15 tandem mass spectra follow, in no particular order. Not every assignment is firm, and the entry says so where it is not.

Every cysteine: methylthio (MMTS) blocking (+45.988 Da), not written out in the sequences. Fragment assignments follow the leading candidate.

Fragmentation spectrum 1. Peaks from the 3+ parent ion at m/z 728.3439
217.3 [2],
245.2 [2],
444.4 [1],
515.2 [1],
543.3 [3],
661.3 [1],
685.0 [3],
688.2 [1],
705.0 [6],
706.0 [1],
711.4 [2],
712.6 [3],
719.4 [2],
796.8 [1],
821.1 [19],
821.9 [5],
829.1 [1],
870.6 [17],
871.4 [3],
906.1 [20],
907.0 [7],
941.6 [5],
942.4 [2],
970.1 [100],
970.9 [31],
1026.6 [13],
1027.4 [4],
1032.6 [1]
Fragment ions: 1032.6 [y(9)]
Possible identities:
* ELEELMFN[Deamidated]GSTEEEVANLK (35%)
* ELEELMFNGSTEEEVANLK at M+1 (30%)
Precursor neutral mass: 2182.010 Da

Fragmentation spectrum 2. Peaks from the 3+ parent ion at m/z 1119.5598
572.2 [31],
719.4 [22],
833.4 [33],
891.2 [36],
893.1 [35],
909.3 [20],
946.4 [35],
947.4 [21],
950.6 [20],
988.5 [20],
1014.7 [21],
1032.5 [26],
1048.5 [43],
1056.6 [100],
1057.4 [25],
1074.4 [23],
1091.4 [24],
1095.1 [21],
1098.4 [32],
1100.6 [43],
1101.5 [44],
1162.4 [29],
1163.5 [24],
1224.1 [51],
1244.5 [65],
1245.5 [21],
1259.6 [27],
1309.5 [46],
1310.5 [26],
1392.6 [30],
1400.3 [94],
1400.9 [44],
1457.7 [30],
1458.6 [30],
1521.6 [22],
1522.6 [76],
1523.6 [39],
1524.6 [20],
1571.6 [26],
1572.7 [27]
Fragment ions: 572.2 [y(5)]; 719.4 [y(6) +F]; 833.4 [y(7) +N]; 946.4 [y(8) +I]; 1162.4 [y(10) +TD]; 1309.5 [y(11) +F]; 893.1 [y(15)²⁺]; 950.6 [y(16)²⁺ +D]; 1056.6 [y(18)²⁺ +PD]; 1224.1 [y(21)²⁺ +GYD]; 1259.6 [y(22)²⁺ +A]; 1400.3 [y(25)²⁺ +PAL]; 1457.7 [y(26)²⁺ +D]; 1521.6 [y(27)²⁺ +K]; 1048.5 [y(28)³⁺ +T]; 909.3 [b(9)]; 1244.5 [b(12) +GYD]; 1571.6 [b(15) +PDD]; 1392.6 [b(25)²⁺]; 947.4 [y(8) 13C]; 1163.5 [y(10) 13C]; 1245.5 [b(12) 13C]; 1310.5 [y(11) 13C]; 1572.7 [b(15) 13C]
Possible identities:
* VITKDPALAGYDPDDAKYIFTDINFPANDR at M+1 (99%)
Modifications: none; Cleavages seen: 15 of 29; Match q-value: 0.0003; Protein: 28S ribosomal protein S22, mitochondrial (BEMITA_LOCUS3825, A0A9P0A5I6); Precursor neutral mass: 3355.658 Da (M+1 peak); Residues the ladder does not order: V1-I2, P6-L8, G10-D12, P13-D14, A16-I19, T21-D22, P26-R30

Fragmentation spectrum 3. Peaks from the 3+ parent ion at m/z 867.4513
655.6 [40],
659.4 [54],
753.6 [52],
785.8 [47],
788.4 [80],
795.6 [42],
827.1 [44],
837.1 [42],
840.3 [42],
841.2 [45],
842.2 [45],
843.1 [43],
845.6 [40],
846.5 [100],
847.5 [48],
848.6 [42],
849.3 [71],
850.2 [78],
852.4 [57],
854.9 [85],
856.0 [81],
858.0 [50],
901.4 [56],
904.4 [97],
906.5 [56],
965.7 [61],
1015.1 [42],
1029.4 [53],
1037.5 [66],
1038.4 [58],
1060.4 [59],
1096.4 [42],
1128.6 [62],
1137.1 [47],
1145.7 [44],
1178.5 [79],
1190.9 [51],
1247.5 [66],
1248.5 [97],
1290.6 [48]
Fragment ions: 659.4 [y(5)]; 788.4 [y(6) +E]; 901.4 [y(7) +L]; 1029.4 [y(8) +Q]; 1290.6 [y(10) +NF]; 1128.6 [y(20)²⁺]; 1178.5 [y(21)²⁺ +V]; 655.6 [b(13)²⁺]; 850.2 [b(16)²⁺ +NFQ]; 906.5 [b(17)²⁺ +L]; 1145.7 [b(21)²⁺]; 785.8 [b(15)²⁺ or y(21)³⁺]
Possible identities:
* MLVATAHIGTTNVNFQLESYVYK at M+1 (90%)
Modifications: none; Cleavages seen: 8 of 22; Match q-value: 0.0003; Protein: Small ribosomal subunit protein uS2 (BEMITA_LOCUS2272, A0A9P0EX93); Precursor neutral mass: 2599.332 Da (M+1 peak); Residues the ladder does not order: M1-L2, A4-V13, N14-F15, S19-V21, Y22-K23

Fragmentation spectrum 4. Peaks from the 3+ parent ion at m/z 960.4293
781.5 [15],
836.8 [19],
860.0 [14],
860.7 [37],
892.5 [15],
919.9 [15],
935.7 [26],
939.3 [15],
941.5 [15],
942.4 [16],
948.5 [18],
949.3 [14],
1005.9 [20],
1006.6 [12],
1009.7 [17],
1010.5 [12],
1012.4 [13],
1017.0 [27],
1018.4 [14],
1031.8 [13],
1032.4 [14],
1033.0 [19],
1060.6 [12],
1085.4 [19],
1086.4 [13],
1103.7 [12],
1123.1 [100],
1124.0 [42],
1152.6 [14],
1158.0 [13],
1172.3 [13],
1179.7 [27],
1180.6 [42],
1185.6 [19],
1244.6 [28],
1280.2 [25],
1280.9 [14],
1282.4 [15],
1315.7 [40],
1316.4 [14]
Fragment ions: 1123.1 [y(20)²⁺]; 1280.2 [y(23)²⁺ +AEN]; 1315.7 [y(24)²⁺ +A]; 860.7 [b(8)]; 1005.9 [b(19)²⁺]; 941.5 [b(9)-H2O]; 942.4 [b(9)-NH3]
Possible identities:
* TFAAENPEVMENVALSCGTGEEDYKK at M+1 (60%)
Precursor neutral mass: 2878.266 Da (M+1 peak)

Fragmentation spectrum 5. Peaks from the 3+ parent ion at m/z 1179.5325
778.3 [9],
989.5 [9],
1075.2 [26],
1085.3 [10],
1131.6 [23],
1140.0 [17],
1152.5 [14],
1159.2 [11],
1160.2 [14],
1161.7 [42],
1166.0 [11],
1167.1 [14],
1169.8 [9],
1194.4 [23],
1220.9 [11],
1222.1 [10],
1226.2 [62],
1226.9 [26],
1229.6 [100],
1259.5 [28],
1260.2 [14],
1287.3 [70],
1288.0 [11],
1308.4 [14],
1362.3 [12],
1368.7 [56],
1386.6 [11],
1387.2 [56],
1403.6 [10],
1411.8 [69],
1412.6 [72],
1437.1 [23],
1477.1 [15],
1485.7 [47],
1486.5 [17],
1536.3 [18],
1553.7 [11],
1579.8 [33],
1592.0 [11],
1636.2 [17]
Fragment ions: 778.3 [y(8)]; 1075.2 [y(21)²⁺]; 1131.6 [y(22)²⁺ +L]; 1229.6 [y(24)²⁺ +PV]; 1287.3 [y(25)²⁺ +D]; 1368.7 [y(26)²⁺ +Y]; 1412.6 [y(27)²⁺ +S]; 1485.7 [y(28)²⁺ +F]; 1536.3 [y(29)²⁺ +T]; 1579.8 [y(30)²⁺ +S]; 1636.2 [y(31)²⁺ +L]
Possible identities:
* TYLSTFSYDPVLSNLDSSTNNHVSDSGDSGLDK at M+1 (90%)
Modifications: none; Cleavages seen: 11 of 32; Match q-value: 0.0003; Protein: Mitochondrial import receptor subunit TOM70 (BEMITA_LOCUS5789, A0A9P0F2B4); Precursor neutral mass: 3535.576 Da (M+1 peak); Residues the ladder does not order: T1-Y2, P10-V11, S13-D25, S26-K33

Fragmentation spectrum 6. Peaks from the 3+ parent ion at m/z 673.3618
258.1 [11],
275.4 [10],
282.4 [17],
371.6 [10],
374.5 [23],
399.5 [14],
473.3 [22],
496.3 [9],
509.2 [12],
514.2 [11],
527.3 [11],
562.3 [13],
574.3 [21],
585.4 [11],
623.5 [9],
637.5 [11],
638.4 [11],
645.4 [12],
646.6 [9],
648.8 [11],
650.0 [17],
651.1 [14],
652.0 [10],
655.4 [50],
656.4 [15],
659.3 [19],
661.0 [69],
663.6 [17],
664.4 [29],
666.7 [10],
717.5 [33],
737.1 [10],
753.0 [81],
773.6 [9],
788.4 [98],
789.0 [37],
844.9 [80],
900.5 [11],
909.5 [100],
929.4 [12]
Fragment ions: 275.4 [y(2) +QK]; 473.3 [y(4) +VV]; 574.3 [y(5) +T]; 909.5 [y(8) +D[Cation:Na]VV]; 661.0 [y(12)²⁺]; 717.5 [y(13)²⁺ +L]; 753.0 [y(14)²⁺ +A]; 788.4 [y(15)²⁺ +A]; 844.9 [y(16)²⁺ +I]; 514.2 [b(5)]; 585.4 [b(6) +A]; 773.6 [b(15)²⁺]; 496.3 [b(5)-H2O]; 664.4 [b(13)-H2O²⁺]
Possible identities:
* SLEIAALPQADDVVTVVQK, carrying a sodium ion in place of a proton (+21.982 Da) at an undetermined site (90%)
Precursor neutral mass: 2017.064 Da

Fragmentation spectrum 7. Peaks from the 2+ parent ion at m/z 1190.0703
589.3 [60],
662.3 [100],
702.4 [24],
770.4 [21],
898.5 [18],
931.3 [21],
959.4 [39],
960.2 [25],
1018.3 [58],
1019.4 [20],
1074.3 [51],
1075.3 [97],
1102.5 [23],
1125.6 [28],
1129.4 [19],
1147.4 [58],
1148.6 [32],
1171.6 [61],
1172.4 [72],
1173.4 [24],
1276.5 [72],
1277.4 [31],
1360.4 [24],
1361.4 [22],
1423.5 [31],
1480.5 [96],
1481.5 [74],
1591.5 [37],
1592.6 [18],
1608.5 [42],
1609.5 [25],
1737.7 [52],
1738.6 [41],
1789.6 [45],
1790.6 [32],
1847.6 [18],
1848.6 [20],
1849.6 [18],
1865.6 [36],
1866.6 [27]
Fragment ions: 589.3 [y(7)]; 702.4 [y(8) +I]; 931.3 [y(10) +ND]; 1018.3 [y(11) +S]; 1147.4 [y(12) +E]; 1276.5 [y(13) +E]; 1423.5 [y(14) +F]; 1480.5 [y(15) +G]; 1608.5 [y(16) +Q]; 1737.7 [y(17) +E]; 1865.6 [y(18) +Q]; 770.4 [b(7)]; 898.5 [b(8) +Q]; 1102.5 [b(10) +GF]; 1360.4 [b(12) +EE]; 1789.6 [b(16)]; 1129.4 [y(12)-H2O]; 1847.6 [y(18)-H2O]; 1074.3 [a(10)]; 1019.4 [y(11) 13C]; 1148.6 [y(12) 13C]; 1277.4 [y(13) 13C]; 1361.4 [b(12) 13C]; 1481.5 [y(15) 13C]; 1609.5 [y(16) 13C]; 1738.6 [y(17) 13C]; 1790.6 [b(16) 13C]; 1848.6 [y(18)-H2O 13C]; 1866.6 [y(18) 13C]
Possible identities:
* GLQTLQEQGFEESNDIGGTGVAK at M+1 (80%)
Precursor neutral mass: 2378.126 Da (M+1 peak)

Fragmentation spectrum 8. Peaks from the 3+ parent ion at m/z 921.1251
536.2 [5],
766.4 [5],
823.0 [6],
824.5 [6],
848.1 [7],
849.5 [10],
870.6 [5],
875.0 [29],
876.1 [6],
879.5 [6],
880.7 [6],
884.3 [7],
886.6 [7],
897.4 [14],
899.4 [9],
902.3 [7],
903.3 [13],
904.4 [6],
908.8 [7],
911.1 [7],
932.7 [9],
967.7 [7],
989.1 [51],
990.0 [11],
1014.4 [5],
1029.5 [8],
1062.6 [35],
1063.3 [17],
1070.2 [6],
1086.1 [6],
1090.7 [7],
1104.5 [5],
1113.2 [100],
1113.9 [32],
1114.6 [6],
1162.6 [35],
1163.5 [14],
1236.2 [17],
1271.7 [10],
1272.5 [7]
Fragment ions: 875.0 [y(15)²⁺]; 932.7 [y(16)²⁺ +D]; 989.1 [y(17)²⁺ +L]; 1062.6 [y(18)²⁺ +F]; 1113.2 [y(19)²⁺ +T]; 1162.6 [y(20)²⁺ +V]; 1236.2 [y(21)²⁺ +F]; 1271.7 [y(22)²⁺ +A]; 536.2 [b(5)]; 766.4 [b(7)-H2O]; 879.5 [b(8)-H2O]; 897.4 [b(8) or y(23)³⁺]
Possible identities:
* AFAFVTFLDPEIAQHLCGEDHIIK at M+1 (90%)
Modifications: only the fixed ones; Cleavages seen: 8 of 23; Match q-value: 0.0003; Protein: TAR DNA-binding protein 43 (BEMITA_LOCUS569, A0A9N9ZYZ7); Precursor neutral mass: 2760.353 Da (M+1 peak); Residues the ladder does not order: A1-F2, P10-K24

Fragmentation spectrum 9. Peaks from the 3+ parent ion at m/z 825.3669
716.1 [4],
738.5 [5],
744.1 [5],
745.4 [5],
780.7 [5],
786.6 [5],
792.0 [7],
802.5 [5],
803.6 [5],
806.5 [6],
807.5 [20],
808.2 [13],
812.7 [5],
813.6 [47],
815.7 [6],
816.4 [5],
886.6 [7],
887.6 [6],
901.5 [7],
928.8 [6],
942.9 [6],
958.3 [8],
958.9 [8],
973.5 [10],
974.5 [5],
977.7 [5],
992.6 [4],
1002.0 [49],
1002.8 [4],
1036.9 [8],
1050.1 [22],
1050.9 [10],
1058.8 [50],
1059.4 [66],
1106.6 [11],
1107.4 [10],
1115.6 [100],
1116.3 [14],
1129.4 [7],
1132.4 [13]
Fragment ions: 716.1 [y(6)]; 901.5 [y(15)²⁺]; 958.3 [y(16)²⁺ +N]; 1002.0 [y(17)²⁺ +S]; 1059.4 [y(18)²⁺ +N]; 1115.6 [y(19)²⁺ +L]; 1050.1 [y(18)-H2O²⁺]; 1106.6 [y(19)-H2O²⁺]
Possible identities:
* DQLNSNETEEEIKQVFEGSCK at M+1 (80%)
* DQLN[Deamidated]SNETEEEIKQVFEGSCK (5%)
Protein: Saposin (BEMITA_LOCUS640, A0A9N9ZWN8); Precursor neutral mass: 2473.079 Da (M+1 peak)

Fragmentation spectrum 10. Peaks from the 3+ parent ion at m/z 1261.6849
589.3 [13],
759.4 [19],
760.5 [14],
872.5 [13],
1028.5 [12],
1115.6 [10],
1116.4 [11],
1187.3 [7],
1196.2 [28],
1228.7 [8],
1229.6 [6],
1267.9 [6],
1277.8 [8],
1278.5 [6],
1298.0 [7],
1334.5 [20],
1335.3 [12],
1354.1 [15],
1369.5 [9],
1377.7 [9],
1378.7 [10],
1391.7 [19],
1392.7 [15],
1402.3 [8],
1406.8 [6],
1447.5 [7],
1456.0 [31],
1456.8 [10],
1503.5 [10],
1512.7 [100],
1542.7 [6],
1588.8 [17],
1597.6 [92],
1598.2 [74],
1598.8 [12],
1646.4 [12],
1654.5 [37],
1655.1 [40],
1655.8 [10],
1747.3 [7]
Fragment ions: 589.3 [y(6)]; 759.4 [y(8) +GL]; 872.5 [y(9) +L]; 1028.5 [y(11) +GV]; 1115.6 [y(12) +S]; 1228.7 [y(13) +I]; 1391.7 [y(14) +Y]; 1354.1 [y(27)²⁺]; 1196.2 [b(24)²⁺]; 1277.8 [b(25)²⁺ +Y]; 1334.5 [b(26)²⁺ +I]; 1377.7 [b(27)²⁺ +S]; 1456.0 [b(29)²⁺ +GV]; 1512.7 [b(30)²⁺ +L]; 1597.6 [b(32)²⁺ +GL]; 1654.5 [b(33)²⁺ +N]; 1187.3 [b(24)-H2O²⁺]; 1503.5 [b(30)-H2O²⁺]; 1229.6 [y(13) 13C]; 1392.7 [y(14) 13C]
Possible identities:
* IIQSAAAPKPVGPYNQAVLSGNTLYISGVLGLNPSSGK at M+1 (50%)
Precursor neutral mass: 3782.033 Da (M+1 peak)

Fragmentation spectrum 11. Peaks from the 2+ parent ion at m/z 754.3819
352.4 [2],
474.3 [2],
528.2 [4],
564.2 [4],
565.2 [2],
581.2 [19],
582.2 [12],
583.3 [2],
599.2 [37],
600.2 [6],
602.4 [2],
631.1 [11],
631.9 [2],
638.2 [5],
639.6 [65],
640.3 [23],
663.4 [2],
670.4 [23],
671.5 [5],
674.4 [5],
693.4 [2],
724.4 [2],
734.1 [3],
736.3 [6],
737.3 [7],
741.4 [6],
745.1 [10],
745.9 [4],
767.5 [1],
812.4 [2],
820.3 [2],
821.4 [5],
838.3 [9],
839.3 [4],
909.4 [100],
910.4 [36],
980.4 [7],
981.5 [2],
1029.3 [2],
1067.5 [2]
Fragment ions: 474.3 [y(4)]; 670.4 [y(6) +PV]; 741.4 [y(7) +A]; 812.4 [y(8) +A]; 909.4 [y(9) +P]; 980.4 [y(10) +A]; 1067.5 [y(11) +S]; 639.6 [y(13)²⁺ +PN]; 528.2 [b(5)]; 599.2 [b(6) +A]; 838.3 [b(9) +PAA]; 724.4 [y(7)-NH3]; 631.1 [y(13)-H2O²⁺]; 581.2 [b(6)-H2O]; 821.4 [b(9)-NH3]; 745.1 [precursor-H2O²⁺]; 600.2 [b(6) 13C]; 671.5 [y(6) 13C]; 839.3 [b(9) 13C]; 910.4 [y(9) 13C]; 981.5 [y(10) 13C]
Possible identities:
* NDPNSAPAAPVQQAK (99%)
Modifications: none; Cleavages seen: 8 of 14; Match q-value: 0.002; Protein: Cuticular protein (BEMITA_LOCUS6404, A0A9P0A697); Precursor neutral mass: 1506.749 Da; Residues the ladder does not order: N1-D2, P3-N4, P10-V11, Q12-K15

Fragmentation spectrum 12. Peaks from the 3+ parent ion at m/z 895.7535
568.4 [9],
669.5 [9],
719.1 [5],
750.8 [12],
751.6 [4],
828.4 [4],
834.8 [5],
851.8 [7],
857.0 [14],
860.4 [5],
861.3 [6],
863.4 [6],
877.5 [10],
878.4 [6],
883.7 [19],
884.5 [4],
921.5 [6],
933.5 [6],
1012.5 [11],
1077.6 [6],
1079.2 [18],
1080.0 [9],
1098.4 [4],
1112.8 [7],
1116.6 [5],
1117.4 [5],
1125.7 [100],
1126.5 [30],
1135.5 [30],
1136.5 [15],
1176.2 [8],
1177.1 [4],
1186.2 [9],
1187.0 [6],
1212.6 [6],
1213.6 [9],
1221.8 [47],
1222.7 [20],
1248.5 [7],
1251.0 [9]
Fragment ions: 1135.5 [y(10)]; 1248.5 [y(11) +L]; 851.8 [y(15)²⁺]; 933.5 [y(16)²⁺ +Y]; 1012.5 [y(18)²⁺ +GT]; 1125.7 [y(20)²⁺ +PE]; 750.8 [y(20)³⁺]; 1176.2 [y(21)²⁺ +T]; 1251.0 [y(22)²⁺ +C]; 669.5 [b(12)²⁺]; 1116.6 [y(20)-H2O²⁺]; 568.4 [y(10)²⁺ or y(15)³⁺]; 1136.5 [y(10) 13C]
Possible identities:
* SPCTPEGTYLNQVLPEALKTECAK at M+1 (90%)
Modifications: only the fixed ones; Cleavages seen: 9 of 23; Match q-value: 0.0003; Precursor neutral mass: 2684.239 Da (M+1 peak); Residues the ladder does not order: S1-P2, P5-E6, G7-T8, L10-Q12, P15-K24

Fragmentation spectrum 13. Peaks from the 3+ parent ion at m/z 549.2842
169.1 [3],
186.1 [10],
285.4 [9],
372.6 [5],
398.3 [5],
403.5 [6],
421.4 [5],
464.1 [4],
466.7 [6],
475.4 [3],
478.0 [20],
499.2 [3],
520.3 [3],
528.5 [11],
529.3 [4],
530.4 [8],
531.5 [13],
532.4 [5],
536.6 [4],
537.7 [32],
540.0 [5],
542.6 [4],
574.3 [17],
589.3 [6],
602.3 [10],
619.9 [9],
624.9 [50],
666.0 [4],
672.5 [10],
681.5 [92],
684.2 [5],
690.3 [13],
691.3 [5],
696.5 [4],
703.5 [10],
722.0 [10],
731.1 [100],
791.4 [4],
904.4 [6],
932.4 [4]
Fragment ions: 530.4 [y(4)]; 932.4 [y(8)]; 466.7 [y(8)²⁺]; 574.3 [y(10)²⁺ +SK]; 624.9 [y(11)²⁺ +T]; 681.5 [y(12)²⁺ +L]; 731.1 [y(13)²⁺ +V]; 186.1 [b(2) +GQ]; 285.4 [b(3) +V]; 398.3 [b(4) +L]; 499.2 [b(5) +T]; 672.5 [y(12)-H2O²⁺]; 722.0 [y(13)-H2O²⁺]; 169.1 [b(2)-NH3]; 696.5 [b(7)-H2O]
Possible identities:
* GQVLTSKN[Deamidated]GDDEIIR (75%)
Precursor neutral mass: 1644.831 Da

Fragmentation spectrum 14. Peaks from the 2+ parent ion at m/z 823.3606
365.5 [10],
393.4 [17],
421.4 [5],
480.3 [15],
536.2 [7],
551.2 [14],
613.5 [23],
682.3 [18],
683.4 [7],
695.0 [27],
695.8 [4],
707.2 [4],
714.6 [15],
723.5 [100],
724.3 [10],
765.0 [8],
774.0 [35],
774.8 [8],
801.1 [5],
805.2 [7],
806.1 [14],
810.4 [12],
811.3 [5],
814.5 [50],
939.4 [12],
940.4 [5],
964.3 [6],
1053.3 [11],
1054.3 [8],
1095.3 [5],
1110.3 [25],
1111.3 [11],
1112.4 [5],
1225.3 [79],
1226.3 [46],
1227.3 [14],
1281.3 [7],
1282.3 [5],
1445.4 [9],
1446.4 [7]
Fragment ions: 480.3 [y(4)]; 551.2 [y(5) +A]; 682.3 [y(6) +M]; 810.4 [y(7) +Q]; 939.4 [y(8) +E]; 1053.3 [y(9) +N]; 1110.3 [y(10) +G]; 1225.3 [y(11) +N[Deamidated]]; 613.5 [y(11)²⁺]; 695.0 [y(12)²⁺ +Y]; 1445.4 [y(13) +G]; 723.5 [y(13)²⁺]; 774.0 [y(14)²⁺ +T]; 421.4 [b(4)]; 536.2 [b(5) +N[Deamidated]]; 707.2 [b(7) +GN]; 964.3 [b(9) +EQ]; 1095.3 [b(10) +M]; 1281.3 [b(12) +AD]; 814.5 [precursor-H2O²⁺]; 683.4 [y(6) 13C]; 811.3 [y(7) 13C]; 940.4 [y(8) 13C]; 1054.3 [y(9) 13C]; 1111.3 [y(10) 13C]; 1226.3 [y(11) 13C]; 1282.3 [b(12) 13C]; 1446.4 [y(13) 13C]
Possible identities:
* VTGYN[Deamidated]GNEQMADAFK (95%)
Modifications: deamidation on N5; Cleavages seen: 12 of 14; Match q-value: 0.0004; Protein: Malate dehydrogenase (BEMITA_LOCUS7551, A0A7S5HG64); Precursor neutral mass: 1644.707 Da; Residues the ladder does not order: A13-K15

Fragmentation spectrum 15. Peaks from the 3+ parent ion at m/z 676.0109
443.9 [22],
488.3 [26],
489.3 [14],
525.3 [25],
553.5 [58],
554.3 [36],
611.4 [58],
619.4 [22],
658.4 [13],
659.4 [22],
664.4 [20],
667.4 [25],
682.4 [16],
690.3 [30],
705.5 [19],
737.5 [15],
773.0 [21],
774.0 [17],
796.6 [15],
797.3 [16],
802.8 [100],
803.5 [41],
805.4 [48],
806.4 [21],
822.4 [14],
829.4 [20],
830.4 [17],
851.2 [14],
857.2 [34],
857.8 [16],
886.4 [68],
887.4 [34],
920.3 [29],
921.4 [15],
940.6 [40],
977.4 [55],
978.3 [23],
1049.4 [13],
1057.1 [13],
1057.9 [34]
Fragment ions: 682.4 [y(6)]; 829.4 [y(7) +F]; 886.4 [y(8) +G]; 443.9 [y(8)²⁺]; 1049.4 [y(9) +Y]; 525.3 [y(9)²⁺]; 554.3 [y(10)²⁺ +G]; 611.4 [y(11)²⁺ +N[Deamidated]]; 619.4 [b(5)]; 690.3 [b(6) +A]; 805.4 [b(7) +D]; 920.3 [b(8) +N[Deamidated]]; 977.4 [b(9) +G]; 737.5 [b(13)²⁺]; 773.0 [b(14)²⁺ +A]; 822.4 [b(15)²⁺ +V]; 940.6 [b(17)²⁺ +VH]; 806.4 [b(7) 13C]; 887.4 [y(8) 13C]; 921.4 [b(8) 13C]; 978.3 [b(9) 13C]
Possible identities:
* RVVTYADN[Deamidated]GYGFEAVVHK (90%)
Modifications: deamidation on N8; Cleavages seen: 12 of 17; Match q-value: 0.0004; Precursor neutral mass: 2025.011 Da; Residues the ladder does not order: R1-Y5, V16-H17

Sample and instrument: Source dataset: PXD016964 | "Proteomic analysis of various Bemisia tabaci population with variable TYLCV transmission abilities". The sample derives from Bemisia tabaci. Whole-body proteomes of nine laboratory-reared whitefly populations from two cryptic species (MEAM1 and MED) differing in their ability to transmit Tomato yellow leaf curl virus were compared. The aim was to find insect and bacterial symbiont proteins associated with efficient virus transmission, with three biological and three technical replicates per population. Proteins were proteolysed with trypsin. Instrument of acquisition: LTQ Orbitrap Velos. Fragment m/z values are accurate only to about 0.5.